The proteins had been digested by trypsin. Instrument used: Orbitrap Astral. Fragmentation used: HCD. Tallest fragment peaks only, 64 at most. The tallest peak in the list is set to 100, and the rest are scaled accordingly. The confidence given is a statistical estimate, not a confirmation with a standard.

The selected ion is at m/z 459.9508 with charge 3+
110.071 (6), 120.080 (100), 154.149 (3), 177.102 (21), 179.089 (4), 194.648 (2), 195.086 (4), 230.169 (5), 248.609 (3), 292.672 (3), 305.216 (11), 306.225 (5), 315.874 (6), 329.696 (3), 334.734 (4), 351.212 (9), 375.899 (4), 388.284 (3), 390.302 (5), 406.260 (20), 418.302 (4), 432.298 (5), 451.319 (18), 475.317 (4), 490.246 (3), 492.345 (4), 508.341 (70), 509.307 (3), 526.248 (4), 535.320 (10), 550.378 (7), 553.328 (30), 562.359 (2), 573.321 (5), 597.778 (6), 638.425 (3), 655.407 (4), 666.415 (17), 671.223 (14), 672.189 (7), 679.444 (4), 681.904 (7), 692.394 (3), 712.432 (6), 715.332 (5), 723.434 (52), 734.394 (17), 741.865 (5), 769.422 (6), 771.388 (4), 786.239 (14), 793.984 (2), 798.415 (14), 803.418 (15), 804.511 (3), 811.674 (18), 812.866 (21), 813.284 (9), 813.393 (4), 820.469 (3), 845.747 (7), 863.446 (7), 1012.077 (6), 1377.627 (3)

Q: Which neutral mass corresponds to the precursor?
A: 1376.831 Da, the result of (m/z minus 1.00728) times 3.

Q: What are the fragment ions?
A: Imm-F = 120.080; intact tag = 305.216; b1 = 406.260; y1 = 451.319; y2 = 508.341; b2-H2O = 535.320; b2 = 553.328; a3 = 638.425; y3 = 655.407; b3 = 666.415; y4 = 712.432; b4 = 723.434

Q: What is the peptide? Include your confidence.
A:
1. (tmtpro)-TFLGFGK(tmtpro) (confidence 99%)

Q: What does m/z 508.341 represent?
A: Ion: y2. m/z: 508.341. Corresponds to the last 2 residues (GK), charge 1+.

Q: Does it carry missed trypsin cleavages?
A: No, none.